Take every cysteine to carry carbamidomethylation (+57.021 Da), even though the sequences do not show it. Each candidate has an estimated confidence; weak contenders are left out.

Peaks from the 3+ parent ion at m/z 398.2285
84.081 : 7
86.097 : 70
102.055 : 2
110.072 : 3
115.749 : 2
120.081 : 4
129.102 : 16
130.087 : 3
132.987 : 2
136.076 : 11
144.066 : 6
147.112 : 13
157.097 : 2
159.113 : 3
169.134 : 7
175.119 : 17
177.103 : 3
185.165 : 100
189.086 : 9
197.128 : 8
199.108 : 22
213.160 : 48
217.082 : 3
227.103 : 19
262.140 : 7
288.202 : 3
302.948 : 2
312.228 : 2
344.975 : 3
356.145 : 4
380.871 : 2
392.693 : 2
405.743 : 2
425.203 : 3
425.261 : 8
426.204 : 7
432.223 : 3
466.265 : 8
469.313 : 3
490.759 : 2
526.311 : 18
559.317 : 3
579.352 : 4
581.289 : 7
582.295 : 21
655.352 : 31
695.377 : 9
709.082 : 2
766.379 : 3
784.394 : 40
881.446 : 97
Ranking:
- VIVPEETHIR: 0.99
Modified residues: none
Calculated mass: 1191.6612 Da
Share of listed intensity explained: 75%
Cleavages seen: 8 of 9
From protein: Cytochrome c oxidase subunit 2 (cox2, Q0QJP0)
Taxon: Verticillium dahliae
Order taken from the database: V1-I2
Matched peaks: 86.097 is imm L/I, 102.055 is imm E, 110.072 is imm H, 169.134 is int(VP-CO), 175.119 is y1, 185.165 is a2, 197.128 is int(VP), 199.108 is int(PE-CO), 213.160 is b2, 227.103 is int(PE), 288.202 is y2, 312.228 is b3, 356.145 is int(PEE), 425.261 is y3, 432.223 is y7-H2O++, 490.759 is y8++, 526.311 is y4, 655.352 is y5, 766.379 is y6-H2O, 784.394 is y6, 881.446 is y7

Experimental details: The origin of the sample is Verticillium dahliae JR2. Digest: trypsin. Instrument for these spectra: Q Exactive HF. The software merged each recognised isotope cluster into one peak at charge 1.